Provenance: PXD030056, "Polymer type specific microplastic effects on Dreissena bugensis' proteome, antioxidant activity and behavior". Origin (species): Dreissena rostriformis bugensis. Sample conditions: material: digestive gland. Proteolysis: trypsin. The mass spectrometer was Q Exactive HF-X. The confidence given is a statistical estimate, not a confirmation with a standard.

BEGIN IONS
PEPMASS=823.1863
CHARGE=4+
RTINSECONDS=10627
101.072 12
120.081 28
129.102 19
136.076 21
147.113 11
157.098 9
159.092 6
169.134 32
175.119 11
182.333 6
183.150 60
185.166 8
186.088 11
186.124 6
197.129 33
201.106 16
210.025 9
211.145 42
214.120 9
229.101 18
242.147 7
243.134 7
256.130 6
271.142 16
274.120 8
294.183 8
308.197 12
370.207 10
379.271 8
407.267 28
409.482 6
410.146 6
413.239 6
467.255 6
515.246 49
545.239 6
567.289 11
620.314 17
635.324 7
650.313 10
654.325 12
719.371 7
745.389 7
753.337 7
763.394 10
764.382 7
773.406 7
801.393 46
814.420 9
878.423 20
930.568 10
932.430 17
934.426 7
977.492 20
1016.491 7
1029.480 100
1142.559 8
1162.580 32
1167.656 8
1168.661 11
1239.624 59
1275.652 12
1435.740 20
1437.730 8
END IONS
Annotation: 101.072 imm(Q) | 120.081 imm(F) | 129.102 int VG-CO | 136.076 imm(Y) | 157.098 int VG | 169.134 int VP-CO | 175.119 y1 | 183.150 int PI-CO | 186.088 int GQ | 186.124 int VN-CO | 197.129 int VP | 201.106 int PM-CO | 211.145 int PI | 214.120 int VN | 229.101 int PM | 243.134 int EI | 271.142 int GVN | 294.183 int PVP | 308.197 int PIP | 370.207 int GVNV | 407.267 int VPIP | 515.246 y9^2+ | 567.289 y5 | 620.314 y11^2+ | 650.313 b5 | 654.325 y6 | 745.389 b6-H2O | 763.394 b6 | 764.382 b14-H2O^2+ | 773.406 b14^2+ | 801.393 y7 | 814.420 b15-NH3^2+ | 878.423 b7 | 932.430 y8 | 977.492 b8 | 1016.491 b9-H2O | 1029.480 y9 | 1142.559 y10 | 1162.580 b10 | 1239.624 y11 | 1275.652 b11 | 1435.740 y13
Leading candidate: KYTQEIDVGQIGVNVPIPVPLPMFSFTGSR
Chance of being right: 0.99
Monoisotopic mass: 3288.7217 Da; Precursor mass error: -1.7 ppm; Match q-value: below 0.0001; Neutral mass: 3288.716 Da